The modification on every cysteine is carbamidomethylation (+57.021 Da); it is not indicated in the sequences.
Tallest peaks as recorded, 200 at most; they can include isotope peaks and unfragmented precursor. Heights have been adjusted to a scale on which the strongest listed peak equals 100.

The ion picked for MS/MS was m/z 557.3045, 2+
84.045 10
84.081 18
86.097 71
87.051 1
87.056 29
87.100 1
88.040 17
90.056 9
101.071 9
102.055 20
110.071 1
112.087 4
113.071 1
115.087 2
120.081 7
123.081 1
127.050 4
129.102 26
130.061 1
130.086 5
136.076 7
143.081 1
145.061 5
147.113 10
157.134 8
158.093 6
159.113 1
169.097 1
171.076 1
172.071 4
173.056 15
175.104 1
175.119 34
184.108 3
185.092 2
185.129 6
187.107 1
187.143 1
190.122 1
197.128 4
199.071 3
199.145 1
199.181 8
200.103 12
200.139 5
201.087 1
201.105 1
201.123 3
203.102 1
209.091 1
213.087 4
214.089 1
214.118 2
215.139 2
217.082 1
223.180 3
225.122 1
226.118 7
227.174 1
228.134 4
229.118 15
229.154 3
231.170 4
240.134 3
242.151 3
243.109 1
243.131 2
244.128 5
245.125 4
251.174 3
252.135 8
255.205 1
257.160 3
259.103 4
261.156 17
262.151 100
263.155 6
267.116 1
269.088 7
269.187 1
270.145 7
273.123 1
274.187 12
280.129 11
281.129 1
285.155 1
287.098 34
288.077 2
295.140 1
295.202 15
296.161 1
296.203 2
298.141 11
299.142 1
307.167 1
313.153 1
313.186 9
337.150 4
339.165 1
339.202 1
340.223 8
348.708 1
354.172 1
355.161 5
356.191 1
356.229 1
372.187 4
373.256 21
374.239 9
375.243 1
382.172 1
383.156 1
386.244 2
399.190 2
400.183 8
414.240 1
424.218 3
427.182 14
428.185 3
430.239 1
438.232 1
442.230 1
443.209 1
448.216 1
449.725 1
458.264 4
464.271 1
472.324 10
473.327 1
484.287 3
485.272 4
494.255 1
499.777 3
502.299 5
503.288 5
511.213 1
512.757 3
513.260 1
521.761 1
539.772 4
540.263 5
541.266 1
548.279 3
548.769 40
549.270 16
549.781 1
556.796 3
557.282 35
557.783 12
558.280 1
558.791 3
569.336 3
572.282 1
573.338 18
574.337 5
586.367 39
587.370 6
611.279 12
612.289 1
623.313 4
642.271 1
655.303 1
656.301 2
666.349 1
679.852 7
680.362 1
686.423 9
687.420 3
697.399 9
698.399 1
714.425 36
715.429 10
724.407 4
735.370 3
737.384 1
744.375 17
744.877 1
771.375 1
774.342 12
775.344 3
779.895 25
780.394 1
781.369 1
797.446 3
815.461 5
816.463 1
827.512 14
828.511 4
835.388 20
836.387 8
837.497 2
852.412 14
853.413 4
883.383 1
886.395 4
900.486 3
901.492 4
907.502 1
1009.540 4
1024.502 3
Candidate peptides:
1. DGNLQNVVVR (99%)
Mods: none
Calculated monoisotopic mass: 1112.5938 Da
Precursor mass error: +0.6 ppm
Intensity explained: 34%
Protein match: Lipoprotein (MXAN_5315, Q1D1K7)
Ion assignments: 86.097 -> L/I immonium | 586.367 -> y(5) | 714.425 -> y(6) | 287.098 -> b(3) | 175.119 -> y(1) | 87.056 -> N immonium | 373.256 -> y(3) | 88.040 -> a(1) | 173.056 -> b(2) | 827.512 -> y(7) | 274.187 -> y(2) | 84.045 -> Q-NH3 immonium | 472.324 -> y(4) | 715.429 -> y(6) 13C | 313.186 -> internal NVV | 101.071 -> Q immonium | 697.399 -> y(6)-NH3 | 400.183 -> b(4) | 269.088 -> b(3)-H2O | 158.093 -> y(1)-NH3 | 587.370 -> y(5) 13C | 145.061 -> a(2) | 372.187 -> a(4) | 259.103 -> a(3) | 112.087 -> R-NH3 immonium | 828.511 -> y(7) 13C | 569.336 -> y(5)-NH3 | 257.160 -> y(2)-NH3 | 511.213 -> b(5)-NH3 | 698.399 -> y(6)-NH3 13C | 285.155 -> internal GNL | 356.191 -> internal NLQ | 87.100 -> L/I immonium 13C | 383.156 -> b(4)-NH3 | 356.229 -> y(3)-NH3 | 473.327 -> y(4) 13C | 382.172 -> b(4)-H2O

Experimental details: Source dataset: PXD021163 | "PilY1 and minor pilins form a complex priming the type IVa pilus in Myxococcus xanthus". The origin of the sample is Myxococcus xanthus DK 1622. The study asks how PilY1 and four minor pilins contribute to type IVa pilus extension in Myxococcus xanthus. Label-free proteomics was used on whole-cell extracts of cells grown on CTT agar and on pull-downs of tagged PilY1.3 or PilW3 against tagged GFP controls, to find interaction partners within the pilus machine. Sample details: strain: DK1622 derivative. The protein sample was treated with trypsin for digestion. The mass spectrometer was Q Exactive.